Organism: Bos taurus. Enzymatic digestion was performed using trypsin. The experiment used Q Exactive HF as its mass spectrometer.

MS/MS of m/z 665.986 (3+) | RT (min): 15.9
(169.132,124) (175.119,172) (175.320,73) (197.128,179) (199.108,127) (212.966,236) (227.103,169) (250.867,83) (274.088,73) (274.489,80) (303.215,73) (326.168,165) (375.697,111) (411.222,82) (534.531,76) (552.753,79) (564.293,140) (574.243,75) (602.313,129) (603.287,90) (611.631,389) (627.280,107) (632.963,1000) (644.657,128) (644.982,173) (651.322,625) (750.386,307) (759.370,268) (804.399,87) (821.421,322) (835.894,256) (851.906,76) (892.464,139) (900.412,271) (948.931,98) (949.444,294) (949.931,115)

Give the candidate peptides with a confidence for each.
VPESTKAEM[Oxidation]DAAVSSC[Propionamide]KR (0.99)

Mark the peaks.
ion	m/z
a2	169.132
y1	175.119
b2	197.128
int PE-CO	199.108
int PE	227.103
y2	303.215
b3	326.168
y6(2+)	375.697
y7(2+)	411.222
b10(2+)	552.753
y4	564.293
y17(3+)	632.963
prec-CH4SO(3+)	644.657
y5	651.322
y6	750.386
y7-NH3	804.399
y7	821.421
y15(2+)	835.894
y8	892.464
y16(2+)	900.412
y17(2+)	948.931